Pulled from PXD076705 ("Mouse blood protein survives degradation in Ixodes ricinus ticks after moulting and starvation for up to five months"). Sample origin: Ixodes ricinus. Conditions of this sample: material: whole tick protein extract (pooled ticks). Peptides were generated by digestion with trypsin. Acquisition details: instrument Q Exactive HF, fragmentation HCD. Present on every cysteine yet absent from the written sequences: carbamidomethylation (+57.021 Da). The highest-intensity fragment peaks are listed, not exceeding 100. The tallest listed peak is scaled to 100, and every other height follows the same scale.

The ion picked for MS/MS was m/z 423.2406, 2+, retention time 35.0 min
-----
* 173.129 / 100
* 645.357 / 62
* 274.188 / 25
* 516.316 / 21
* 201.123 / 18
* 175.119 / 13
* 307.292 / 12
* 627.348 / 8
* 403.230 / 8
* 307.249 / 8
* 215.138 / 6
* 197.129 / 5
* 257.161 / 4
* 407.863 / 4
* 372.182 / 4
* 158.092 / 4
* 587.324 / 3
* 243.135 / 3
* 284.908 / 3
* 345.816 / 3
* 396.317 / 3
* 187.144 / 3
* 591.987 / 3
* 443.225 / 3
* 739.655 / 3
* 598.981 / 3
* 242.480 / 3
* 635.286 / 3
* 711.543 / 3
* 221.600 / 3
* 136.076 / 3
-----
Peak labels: y_1 +R = 175.12; y_2 +V = 274.19; y_3 +E = 403.23; y_4 +I = 516.32; y_5 +E = 645.36; b_2 +SL = 201.12; y_1-17 = 158.09; y_2-17 = 257.16; y_5-18 = 627.35; a_2 = 173.13; LE-28 internal = 215.14; LE internal = 243.14
Call: SLEIEVR
Confidence: 0.99
Modified residues: none
Calculated monoisotopic mass: 844.4654 Da
Precursor error: +1.4 ppm
Intensity explained: 79%
Bonds covered: 5 of 6
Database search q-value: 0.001
Order taken from the database: S1-L2